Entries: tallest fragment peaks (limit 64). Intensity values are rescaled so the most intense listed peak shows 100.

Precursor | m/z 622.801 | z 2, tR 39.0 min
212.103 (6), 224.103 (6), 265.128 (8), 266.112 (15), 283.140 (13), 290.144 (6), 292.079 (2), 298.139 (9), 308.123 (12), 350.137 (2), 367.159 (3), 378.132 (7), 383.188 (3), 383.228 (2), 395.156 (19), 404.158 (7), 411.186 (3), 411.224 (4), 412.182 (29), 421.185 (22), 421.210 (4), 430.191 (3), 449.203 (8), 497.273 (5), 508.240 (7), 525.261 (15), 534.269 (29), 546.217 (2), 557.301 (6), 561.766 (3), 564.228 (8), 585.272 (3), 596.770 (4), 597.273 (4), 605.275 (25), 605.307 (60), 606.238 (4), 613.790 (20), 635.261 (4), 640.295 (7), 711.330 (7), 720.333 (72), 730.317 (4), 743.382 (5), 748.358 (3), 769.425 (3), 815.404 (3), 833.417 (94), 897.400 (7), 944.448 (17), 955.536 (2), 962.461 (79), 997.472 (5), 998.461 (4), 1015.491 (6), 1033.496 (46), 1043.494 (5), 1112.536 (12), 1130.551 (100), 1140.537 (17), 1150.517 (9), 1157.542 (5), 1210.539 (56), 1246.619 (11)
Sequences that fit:
#1 NPAELDALMDR	99%
Modified residues: none
Calculated mass: 1243.5867 Da
Explained intensity: 74%
Bonds covered: 9 of 10
Protein's organism: Caulobacter vibrioides
Peptide ends: one end was not made by the enzyme
Order not fixed by the main ion series: D10-R11
Fragment annotation:
y2 290.144
y3 421.185
y4 534.269
y5 605.307
y6 720.333
y7 833.417
y8 962.461
y9 1033.496
y10 1130.551
b2 212.103
b3 283.140
b4 412.182
b5 525.261
b6 640.295
b7 711.330
y3-NH3 404.158
y7-H2O 815.404
y8-H2O 944.448
y9-H2O 1015.491
y10-H2O 1112.536
b3-H2O 265.128
b3-NH3 266.112
b4-NH3 395.156
b5-NH3 508.240
a5 497.273
precursor-H2O++ 613.790
int(PAE) 298.139
int(PAEL) 411.224

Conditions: The specimen is from Caulobacter vibrioides NA1000. The sample: strain: NA1000; material: whole cells. The peptides result from digestion with trypsin. Note that the instrument was timsTOF Pro.